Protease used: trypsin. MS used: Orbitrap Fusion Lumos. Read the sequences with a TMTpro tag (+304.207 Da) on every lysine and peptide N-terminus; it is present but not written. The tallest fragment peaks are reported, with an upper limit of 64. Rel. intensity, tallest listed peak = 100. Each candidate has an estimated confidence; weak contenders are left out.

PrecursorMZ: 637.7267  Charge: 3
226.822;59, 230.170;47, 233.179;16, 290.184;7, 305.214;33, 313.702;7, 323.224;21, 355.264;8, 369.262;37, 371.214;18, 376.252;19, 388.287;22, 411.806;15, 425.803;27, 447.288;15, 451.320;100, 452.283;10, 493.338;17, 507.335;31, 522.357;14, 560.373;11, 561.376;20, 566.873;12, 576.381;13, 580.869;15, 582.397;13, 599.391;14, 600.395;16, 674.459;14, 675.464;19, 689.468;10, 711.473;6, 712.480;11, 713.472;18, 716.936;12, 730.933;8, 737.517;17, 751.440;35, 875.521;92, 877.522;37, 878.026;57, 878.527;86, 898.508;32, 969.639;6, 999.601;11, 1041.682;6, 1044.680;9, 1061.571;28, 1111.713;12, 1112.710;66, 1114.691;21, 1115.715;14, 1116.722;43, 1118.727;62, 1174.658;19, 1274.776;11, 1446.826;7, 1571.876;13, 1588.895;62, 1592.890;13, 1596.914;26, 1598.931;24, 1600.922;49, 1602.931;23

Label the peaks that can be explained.
y1 451.32 | y3 751.44 | y4 898.51 | y5 1061.57 | y6 1174.66 | b1 737.52 | b1^2+ 369.26 | b2^2+ 425.80 | b3^2+ 507.34 | b4^2+ 580.87 | b5 1274.78 | b6^2+ 730.93 | whole tag 305.21

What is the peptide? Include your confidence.
KIYFNWK
Probability correct: 99%

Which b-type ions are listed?
b1, b2, b3, b4, b5 and b6.